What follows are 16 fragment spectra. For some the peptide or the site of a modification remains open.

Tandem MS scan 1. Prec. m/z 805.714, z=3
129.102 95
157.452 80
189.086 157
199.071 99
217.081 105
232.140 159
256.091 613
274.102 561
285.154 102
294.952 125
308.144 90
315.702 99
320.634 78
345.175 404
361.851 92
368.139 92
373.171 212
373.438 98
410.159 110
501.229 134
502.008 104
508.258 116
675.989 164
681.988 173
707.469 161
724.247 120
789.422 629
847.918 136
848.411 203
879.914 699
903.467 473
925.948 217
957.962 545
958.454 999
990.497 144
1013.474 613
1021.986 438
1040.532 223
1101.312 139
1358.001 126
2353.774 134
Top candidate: DTGVQGVM(+15.99)SAEGNLHNPALFEGR
Match confidence: high
Annotation:
- 232.140: y2
- 789.422: y7
- 903.467: y8
- 1040.532: y9
- 879.914: y16 2+
- 957.962: y18 2+
- 1021.986: y19 2+
- 217.081: b2
- 274.102: b3
- 373.171: b4
- 501.229: b5
- 847.918: y16-CH4SO 2+
- 1013.474: y19-NH3 2+
- 199.071: b2-H2O
- 256.091: b3-H2O
- 189.086: a2
- 345.175: a4
- 285.154: GVQ internal

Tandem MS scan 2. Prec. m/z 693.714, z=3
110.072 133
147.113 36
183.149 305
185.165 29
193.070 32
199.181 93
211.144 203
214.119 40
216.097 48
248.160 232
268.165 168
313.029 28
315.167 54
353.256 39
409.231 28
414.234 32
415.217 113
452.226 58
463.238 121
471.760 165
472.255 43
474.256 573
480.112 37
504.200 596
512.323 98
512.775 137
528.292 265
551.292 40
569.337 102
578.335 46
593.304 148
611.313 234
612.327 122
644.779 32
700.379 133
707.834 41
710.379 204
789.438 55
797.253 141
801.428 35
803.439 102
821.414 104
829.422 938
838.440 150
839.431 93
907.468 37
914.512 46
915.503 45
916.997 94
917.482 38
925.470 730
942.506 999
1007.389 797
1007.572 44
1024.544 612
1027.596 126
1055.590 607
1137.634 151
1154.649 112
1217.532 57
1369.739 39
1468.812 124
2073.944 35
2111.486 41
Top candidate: RLLEGMELIVSQVHPETK
Match confidence: very high
Annotation:
- 147.113: y1
- 248.160: y2
- 474.256: y4
- 611.313: y5
- 710.379: y6
- 838.440: y7
- 925.470: y8
- 463.238: y8 2+
- 1024.544: y9
- 512.775: y9 2+
- 1137.634: y10
- 512.323: b4
- 569.337: b5
- 700.379: b6
- 829.422: b7
- 415.217: b7 2+
- 942.506: b8
- 471.760: b8 2+
- 1055.590: b9
- 528.292: b9 2+
- 1154.649: b10
- 1369.739: b12
- 1468.812: b13
- 803.439: b14 2+
- 593.304: y5-H2O
- 821.414: y7-NH3
- 907.468: y8-H2O
- 801.428: a7
- 914.512: a8
- 1027.596: a9
- 216.097: SQ internal
- 315.167: VSQ internal
- 414.234: VSQV internal
- 452.226: SQVH internal
- 110.072: immonium H

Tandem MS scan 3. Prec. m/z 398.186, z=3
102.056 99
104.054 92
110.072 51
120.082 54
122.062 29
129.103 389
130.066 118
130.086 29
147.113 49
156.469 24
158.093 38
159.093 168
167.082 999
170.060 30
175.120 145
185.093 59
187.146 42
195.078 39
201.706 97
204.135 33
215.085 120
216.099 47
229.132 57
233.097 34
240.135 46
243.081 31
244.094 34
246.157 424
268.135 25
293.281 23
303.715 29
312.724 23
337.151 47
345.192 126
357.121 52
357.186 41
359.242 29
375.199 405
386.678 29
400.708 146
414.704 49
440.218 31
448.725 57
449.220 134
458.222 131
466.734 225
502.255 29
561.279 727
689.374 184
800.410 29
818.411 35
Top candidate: EMNEKWEAR
Match confidence: very high
Annotation:
- 175.120: y1
- 246.157: y2
- 375.199: y3
- 561.279: y4
- 689.374: y5
- 345.192: y5 2+
- 818.411: y6
- 466.734: y7 2+
- 158.093: y1-NH3
- 229.132: y2-NH3
- 357.186: y3-H2O
- 800.410: y6-H2O
- 400.708: y6-H2O 2+
- 458.222: y7-NH3 2+
- 243.081: b2-H2O
- 357.121: b3-H2O
- 102.056: a1
- 233.097: a2
- 216.099: NE-CO internal
- 244.094: NE internal
- 104.054: immonium M
- 159.093: immonium W

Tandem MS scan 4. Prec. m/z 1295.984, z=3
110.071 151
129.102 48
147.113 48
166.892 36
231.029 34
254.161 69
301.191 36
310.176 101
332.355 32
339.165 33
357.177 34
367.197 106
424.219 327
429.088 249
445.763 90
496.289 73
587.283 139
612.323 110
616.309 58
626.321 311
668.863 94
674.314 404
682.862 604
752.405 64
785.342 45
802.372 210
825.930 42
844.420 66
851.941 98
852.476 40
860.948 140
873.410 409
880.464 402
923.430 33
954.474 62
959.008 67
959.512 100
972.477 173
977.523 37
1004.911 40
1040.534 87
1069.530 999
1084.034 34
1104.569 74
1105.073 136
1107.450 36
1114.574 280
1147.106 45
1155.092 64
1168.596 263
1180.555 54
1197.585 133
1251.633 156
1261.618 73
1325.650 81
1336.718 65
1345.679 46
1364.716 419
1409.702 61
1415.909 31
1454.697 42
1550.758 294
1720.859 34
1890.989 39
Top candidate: RPLEQQQPHHIPTSAPVYQQPQQQPVAQSYGGYK
Match confidence: very high
Annotation:
- 147.113: y1
- 310.176: y2
- 367.197: y3
- 424.219: y4
- 587.283: y5
- 674.314: y6
- 802.372: y7
- 873.410: y8
- 972.477: y9
- 1069.530: y10
- 1197.585: y11
- 1325.650: y12
- 1550.758: y14
- 1261.618: y23 2+
- 254.161: b2
- 496.289: b4
- 752.405: b6
- 880.464: b7
- 977.523: b8
- 1114.574: b9
- 1251.633: b10
- 626.321: b10 2+
- 1364.716: b11
- 682.862: b11 2+
- 860.948: b15 2+
- 959.008: b17 2+
- 1040.534: b18 2+
- 1104.569: b19 2+
- 1168.596: b20 2+
- 129.102: y1-H2O
- 785.342: y7-NH3
- 954.474: y9-H2O
- 1180.555: y11-NH3
- 959.512: b8-H2O
- 851.941: b15-H2O 2+
- 1336.718: a11
- 357.177: PTSA internal
- 616.309: PVYQQ internal
- 110.071: immonium H
- 1105.073: b19 2+ isotope

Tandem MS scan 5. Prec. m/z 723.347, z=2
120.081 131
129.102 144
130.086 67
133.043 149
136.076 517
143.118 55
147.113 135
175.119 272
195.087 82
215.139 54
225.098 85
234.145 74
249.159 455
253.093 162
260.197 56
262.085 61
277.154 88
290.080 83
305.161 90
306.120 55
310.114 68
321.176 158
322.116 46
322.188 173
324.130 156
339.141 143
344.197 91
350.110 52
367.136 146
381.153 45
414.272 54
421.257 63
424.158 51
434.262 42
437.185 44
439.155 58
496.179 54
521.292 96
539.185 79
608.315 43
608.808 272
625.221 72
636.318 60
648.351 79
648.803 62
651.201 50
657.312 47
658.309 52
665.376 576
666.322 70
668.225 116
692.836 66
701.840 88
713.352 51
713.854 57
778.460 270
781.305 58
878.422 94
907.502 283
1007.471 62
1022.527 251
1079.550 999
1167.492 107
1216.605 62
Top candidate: (+43.01)-ADHGDELPFVFR
Match confidence: very high
Annotation:
- 175.119: y1
- 322.188: y2
- 421.257: y3
- 665.376: y5
- 778.460: y6
- 907.502: y7
- 1022.527: y8
- 1079.550: y9
- 1216.605: y10
- 608.808: y10 2+
- 666.322: y11 2+
- 367.136: b3
- 424.158: b4
- 539.185: b5
- 668.225: b6
- 781.305: b7
- 305.161: y2-NH3
- 648.351: y5-NH3
- 657.312: y11-H2O 2+
- 339.141: a3
- 195.087: HG internal
- 225.098: DH-CO internal
- 253.093: DH internal
- 310.114: DHG internal
- 344.197: PFV internal
- 439.155: HGDE internal
- 120.081: immonium F

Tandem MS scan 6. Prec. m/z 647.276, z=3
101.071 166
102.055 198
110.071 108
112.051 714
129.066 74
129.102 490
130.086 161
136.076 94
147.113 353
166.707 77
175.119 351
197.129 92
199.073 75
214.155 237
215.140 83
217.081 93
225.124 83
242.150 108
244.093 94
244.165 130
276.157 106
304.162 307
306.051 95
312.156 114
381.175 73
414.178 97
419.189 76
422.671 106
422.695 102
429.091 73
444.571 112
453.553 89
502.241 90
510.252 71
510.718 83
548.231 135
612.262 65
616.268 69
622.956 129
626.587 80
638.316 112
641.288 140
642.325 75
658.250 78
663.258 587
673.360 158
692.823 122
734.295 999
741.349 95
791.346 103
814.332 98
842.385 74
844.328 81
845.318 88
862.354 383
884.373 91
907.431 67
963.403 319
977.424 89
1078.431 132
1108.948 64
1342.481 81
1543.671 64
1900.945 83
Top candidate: QLSSSSGNTDTQADEDER
Match confidence: very high
Annotation:
- 175.119: y1
- 304.162: y2
- 419.189: y3
- 548.231: y4
- 663.258: y5
- 734.295: y6
- 862.354: y7
- 963.403: y8
- 1078.431: y9
- 242.150: b2
- 977.424: b10
- 422.671: y7-H2O 2+
- 225.124: b2-NH3
- 312.156: b3-NH3
- 101.071: a1
- 214.155: a2
- 199.073: TD-H2O internal
- 217.081: TD internal
- 102.055: immonium E

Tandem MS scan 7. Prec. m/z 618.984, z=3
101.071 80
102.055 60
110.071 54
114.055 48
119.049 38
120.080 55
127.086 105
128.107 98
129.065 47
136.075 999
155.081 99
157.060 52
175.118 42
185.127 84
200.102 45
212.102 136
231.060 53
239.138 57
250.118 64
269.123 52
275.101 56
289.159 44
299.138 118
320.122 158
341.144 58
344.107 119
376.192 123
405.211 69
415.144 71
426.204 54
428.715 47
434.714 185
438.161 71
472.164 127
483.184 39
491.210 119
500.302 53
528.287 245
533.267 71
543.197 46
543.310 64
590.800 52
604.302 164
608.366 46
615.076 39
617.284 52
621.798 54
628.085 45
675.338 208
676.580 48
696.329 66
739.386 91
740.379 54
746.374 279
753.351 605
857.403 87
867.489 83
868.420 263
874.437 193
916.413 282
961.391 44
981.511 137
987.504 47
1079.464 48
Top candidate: RGLSNPNELQAAIDSNR
Match confidence: very high
Annotation:
- 175.118: y1
- 289.159: y2
- 376.192: y3
- 491.210: y4
- 604.302: y5
- 675.338: y6
- 746.374: y7
- 874.437: y8
- 987.504: y9
- 528.287: b5
- 739.386: b7
- 868.420: b8
- 434.714: b8 2+
- 981.511: b9
- 590.800: b11 2+
- 740.379: b14 2+
- 857.403: y8-NH3
- 428.715: y8-H2O 2+
- 426.204: b8-NH3 2+
- 341.144: PNE internal
- 101.071: immonium Q
- 102.055: immonium E

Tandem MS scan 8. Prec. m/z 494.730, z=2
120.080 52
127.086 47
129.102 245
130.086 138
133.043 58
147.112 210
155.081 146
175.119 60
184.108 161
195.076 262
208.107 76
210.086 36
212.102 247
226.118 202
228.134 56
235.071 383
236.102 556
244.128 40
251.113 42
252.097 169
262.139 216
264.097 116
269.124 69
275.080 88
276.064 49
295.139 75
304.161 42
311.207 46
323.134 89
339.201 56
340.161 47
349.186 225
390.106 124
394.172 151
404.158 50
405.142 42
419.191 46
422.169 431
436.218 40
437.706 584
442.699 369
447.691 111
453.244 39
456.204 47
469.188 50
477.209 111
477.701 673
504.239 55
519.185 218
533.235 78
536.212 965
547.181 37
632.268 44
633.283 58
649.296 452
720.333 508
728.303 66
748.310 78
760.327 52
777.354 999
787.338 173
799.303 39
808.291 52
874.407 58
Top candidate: NPGALNC(+57.02)DK
Match confidence: very high
Annotation:
- 147.112: y1
- 262.139: y2
- 422.169: y3
- 536.212: y4
- 649.296: y5
- 720.333: y6
- 777.354: y7
- 874.407: y8
- 437.706: y8 2+
- 212.102: b2
- 269.124: b3
- 340.161: b4
- 453.244: b5
- 129.102: y1-H2O
- 130.086: y1-NH3
- 244.128: y2-H2O
- 404.158: y3-H2O
- 405.142: y3-NH3
- 519.185: y4-NH3
- 632.268: y5-NH3
- 760.327: y7-NH3
- 195.076: b2-NH3
- 251.113: b3-H2O
- 252.097: b3-NH3
- 323.134: b4-NH3
- 436.218: b5-NH3
- 184.108: a2
- 127.086: PG-CO internal
- 155.081: PG internal
- 226.118: PGA internal
- 228.134: LN internal
- 275.080: NC(+57.02) internal
- 276.064: C(+57.02)D internal
- 339.201: PGAL internal
- 390.106: NC(+57.02)D internal
- 133.043: immonium C(cam)

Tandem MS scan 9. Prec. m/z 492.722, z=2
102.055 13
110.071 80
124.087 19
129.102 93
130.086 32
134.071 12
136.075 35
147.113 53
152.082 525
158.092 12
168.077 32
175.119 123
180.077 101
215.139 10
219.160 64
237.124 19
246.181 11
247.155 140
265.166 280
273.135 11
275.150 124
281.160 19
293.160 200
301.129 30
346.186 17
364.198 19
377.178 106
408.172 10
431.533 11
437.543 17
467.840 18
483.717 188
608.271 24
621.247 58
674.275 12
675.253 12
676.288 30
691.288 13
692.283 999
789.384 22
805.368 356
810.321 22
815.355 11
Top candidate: (+42.01)-HIAEDSDR
Match confidence: very high
Annotation:
- 175.119: y1
- 377.178: y3
- 621.247: y5
- 692.283: y6
- 805.368: y7
- 180.077: b1
- 293.160: b2
- 364.198: b3
- 608.271: b5
- 810.321: b7
- 158.092: y1-NH3
- 674.275: y6-H2O
- 675.253: y6-NH3
- 275.150: b2-H2O
- 346.186: b3-H2O
- 152.082: a1
- 265.166: a2
- 483.717: parent-H2O 2+
- 102.055: immonium E
- 110.071: immonium H

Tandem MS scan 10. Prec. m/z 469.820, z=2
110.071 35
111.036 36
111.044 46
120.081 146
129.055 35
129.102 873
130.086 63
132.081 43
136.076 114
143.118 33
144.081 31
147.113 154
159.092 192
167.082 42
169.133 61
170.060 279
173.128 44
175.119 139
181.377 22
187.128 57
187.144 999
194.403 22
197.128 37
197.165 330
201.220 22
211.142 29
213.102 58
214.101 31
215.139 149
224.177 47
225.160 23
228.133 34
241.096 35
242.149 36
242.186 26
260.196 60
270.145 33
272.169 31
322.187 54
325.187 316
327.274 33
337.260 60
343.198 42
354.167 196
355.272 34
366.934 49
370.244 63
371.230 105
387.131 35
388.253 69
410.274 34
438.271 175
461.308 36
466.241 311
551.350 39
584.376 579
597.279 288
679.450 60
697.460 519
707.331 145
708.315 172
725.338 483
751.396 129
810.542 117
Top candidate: KILPVQLK
Match confidence: high
Annotation:
- 147.113: y1
- 260.196: y2
- 388.253: y3
- 584.376: y5
- 697.460: y6
- 810.542: y7
- 242.186: b2
- 355.272: b3
- 679.450: b6
- 129.102: y1-H2O
- 130.086: y1-NH3
- 370.244: y3-H2O
- 371.230: y3-NH3
- 224.177: b2-H2O
- 225.160: b2-NH3
- 337.260: b3-H2O
- 327.274: a3
- 461.308: parent-NH3 2+
- 325.187: PVQ internal
- 438.271: LPVQ internal

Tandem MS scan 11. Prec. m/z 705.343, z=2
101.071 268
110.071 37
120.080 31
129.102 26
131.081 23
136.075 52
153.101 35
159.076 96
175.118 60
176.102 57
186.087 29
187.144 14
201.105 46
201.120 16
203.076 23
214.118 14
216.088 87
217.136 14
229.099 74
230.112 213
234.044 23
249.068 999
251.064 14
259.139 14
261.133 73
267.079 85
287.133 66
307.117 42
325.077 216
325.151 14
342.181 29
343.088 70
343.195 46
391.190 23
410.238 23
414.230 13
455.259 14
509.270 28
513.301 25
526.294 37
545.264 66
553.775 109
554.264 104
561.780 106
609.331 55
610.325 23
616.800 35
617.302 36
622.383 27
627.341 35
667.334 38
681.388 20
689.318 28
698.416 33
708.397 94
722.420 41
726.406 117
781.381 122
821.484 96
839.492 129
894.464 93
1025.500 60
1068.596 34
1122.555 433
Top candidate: TGQPMINLYTDR isolated at M+1
Match confidence: high
Annotation:
- 175.118: y1
- 391.190: y3
- 667.334: y5
- 781.381: y6
- 894.464: y7
- 1025.500: y8
- 1122.555: y9
- 561.780: y9 2+
- 159.076: b2
- 287.133: b3
- 616.800: y10-H2O 2+
- 617.302: y10-NH3 2+
- 131.081: a2
- 259.139: a3
- 342.181: PMI internal
- 101.071: immonium Q
- 136.075: immonium Y

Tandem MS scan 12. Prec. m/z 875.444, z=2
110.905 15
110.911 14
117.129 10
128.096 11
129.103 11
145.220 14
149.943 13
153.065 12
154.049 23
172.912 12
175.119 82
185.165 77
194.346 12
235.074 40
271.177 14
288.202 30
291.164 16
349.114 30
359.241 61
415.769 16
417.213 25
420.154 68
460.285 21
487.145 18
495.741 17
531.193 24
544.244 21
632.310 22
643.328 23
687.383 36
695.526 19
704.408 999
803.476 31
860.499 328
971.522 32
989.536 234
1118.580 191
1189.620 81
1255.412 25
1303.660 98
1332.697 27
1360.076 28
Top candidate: VISM(+15.99)NAEEGVPFTAIR
Match confidence: very high
Annotation:
- 175.119: y1
- 288.202: y2
- 359.241: y3
- 460.285: y4
- 704.408: y6
- 803.476: y7
- 860.499: y8
- 989.536: y9
- 1118.580: y10
- 1189.620: y11
- 1303.660: y12
- 632.310: b6
- 271.177: y2-NH3
- 687.383: y6-NH3
- 971.522: y9-H2O
- 643.328: y12-H2O 2+
- 544.244: b5-NH3
- 185.165: a2
- 235.074: SM(+15.99) internal
- 349.114: SM(+15.99)N internal
- 417.213: PFTA internal
- 420.154: SM(+15.99)NA internal

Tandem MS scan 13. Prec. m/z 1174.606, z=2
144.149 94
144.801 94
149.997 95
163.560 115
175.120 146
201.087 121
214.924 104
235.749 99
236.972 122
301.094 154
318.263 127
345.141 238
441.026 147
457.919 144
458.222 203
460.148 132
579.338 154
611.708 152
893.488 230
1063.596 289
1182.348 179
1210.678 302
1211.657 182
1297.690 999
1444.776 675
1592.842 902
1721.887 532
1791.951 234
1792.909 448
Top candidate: GSAEIVAEFFSFGINSILYQR
Match confidence: high
Annotation:
- 175.120: y1
- 893.488: y7
- 1063.596: y9
- 1210.678: y10
- 1297.690: y11
- 1444.776: y12
- 345.141: b4
- 458.222: b5
- 201.087: AE internal

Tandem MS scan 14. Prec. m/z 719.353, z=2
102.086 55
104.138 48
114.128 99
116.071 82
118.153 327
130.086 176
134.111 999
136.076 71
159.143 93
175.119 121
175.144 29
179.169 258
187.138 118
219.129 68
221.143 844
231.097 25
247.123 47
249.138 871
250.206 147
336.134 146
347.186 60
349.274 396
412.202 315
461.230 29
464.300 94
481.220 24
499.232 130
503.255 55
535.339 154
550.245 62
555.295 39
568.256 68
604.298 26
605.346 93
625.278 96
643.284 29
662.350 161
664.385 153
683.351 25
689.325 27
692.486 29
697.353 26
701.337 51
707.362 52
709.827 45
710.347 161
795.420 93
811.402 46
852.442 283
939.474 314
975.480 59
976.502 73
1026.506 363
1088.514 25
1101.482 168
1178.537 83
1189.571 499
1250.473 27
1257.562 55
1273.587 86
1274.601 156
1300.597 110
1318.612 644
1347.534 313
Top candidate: FTYSSGLIQHQ(+0.98)R
Match confidence: very low
Other candidates: FTYSSGLIQ(+0.98)HQR [very low]; FTYSSGLIQHQR isolated at M+1 [very low]
Annotation, taking the likeliest candidate:
- 175.119: y1
- 643.284: b6
- 710.347: parent-H2O 2+
- 136.076: immonium Y

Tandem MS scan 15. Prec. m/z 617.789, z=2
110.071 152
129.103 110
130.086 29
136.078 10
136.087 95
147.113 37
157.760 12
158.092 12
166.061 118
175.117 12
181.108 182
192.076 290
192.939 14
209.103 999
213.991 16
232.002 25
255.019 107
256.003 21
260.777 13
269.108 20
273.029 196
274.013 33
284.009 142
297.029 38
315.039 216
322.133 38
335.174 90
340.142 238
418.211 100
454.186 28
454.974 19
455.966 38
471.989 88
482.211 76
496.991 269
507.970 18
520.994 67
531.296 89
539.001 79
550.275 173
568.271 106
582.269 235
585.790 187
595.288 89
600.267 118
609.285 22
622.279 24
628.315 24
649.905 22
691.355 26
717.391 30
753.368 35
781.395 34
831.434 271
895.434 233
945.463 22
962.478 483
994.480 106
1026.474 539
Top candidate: AHMNSVLM(+15.99)GMK
Match confidence: high
Annotation:
- 147.113: y1
- 335.174: y3
- 482.211: y4
- 595.288: y5
- 781.395: y7
- 895.434: y8
- 1026.474: y9
- 582.269: y10 2+
- 209.103: b2
- 340.142: b3
- 454.186: b4
- 753.368: b7
- 129.103: y1-H2O
- 130.086: y1-NH3
- 418.211: y4-CH4SO
- 531.296: y5-CH4SO
- 717.391: y7-CH4SO
- 831.434: y8-CH4SO
- 962.478: y9-CH4SO
- 550.275: y10-CH4SO 2+
- 322.133: b3-H2O
- 622.279: b6-H2O
- 181.108: a2
- 585.790: parent-CH4SO 2+
- 269.108: HM internal
- 110.071: immonium H

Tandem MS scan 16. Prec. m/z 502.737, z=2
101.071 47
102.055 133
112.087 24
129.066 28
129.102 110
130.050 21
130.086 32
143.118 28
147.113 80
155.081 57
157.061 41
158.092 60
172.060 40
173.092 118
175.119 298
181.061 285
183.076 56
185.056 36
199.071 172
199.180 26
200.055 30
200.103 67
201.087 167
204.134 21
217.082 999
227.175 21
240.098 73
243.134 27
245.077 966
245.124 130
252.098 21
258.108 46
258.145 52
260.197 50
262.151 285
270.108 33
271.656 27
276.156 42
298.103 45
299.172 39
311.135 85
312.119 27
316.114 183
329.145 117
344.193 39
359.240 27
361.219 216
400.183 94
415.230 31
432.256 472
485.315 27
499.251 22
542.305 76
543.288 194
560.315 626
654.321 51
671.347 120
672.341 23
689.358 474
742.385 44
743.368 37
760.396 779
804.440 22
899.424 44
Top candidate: DEAEQAVSR
Match confidence: very high
Annotation:
- 175.119: y1
- 262.151: y2
- 361.219: y3
- 432.256: y4
- 560.315: y5
- 689.358: y6
- 760.396: y7
- 245.077: b2
- 316.114: b3
- 158.092: y1-NH3
- 245.124: y2-NH3
- 344.193: y3-NH3
- 415.230: y4-NH3
- 542.305: y5-H2O
- 543.288: y5-NH3
- 271.656: y5-H2O 2+
- 671.347: y6-H2O
- 742.385: y7-H2O
- 743.368: y7-NH3
- 298.103: b3-H2O
- 217.082: a2
- 173.092: EA-CO internal
- 183.076: EA-H2O internal
- 200.103: QA internal
- 201.087: EA internal
- 240.098: EQ-H2O internal
- 258.108: EQ internal
- 258.145: AVS internal
- 299.172: QAV internal
- 311.135: AEQ-H2O internal
- 329.145: AEQ internal
- 400.183: AEQA internal
- 101.071: immonium Q
- 102.055: immonium E
- 112.087: immonium R-NH3

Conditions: The sample comes from Homo sapiens. Protein cleavage by trypsin. MS2 fragmentation method: HCD.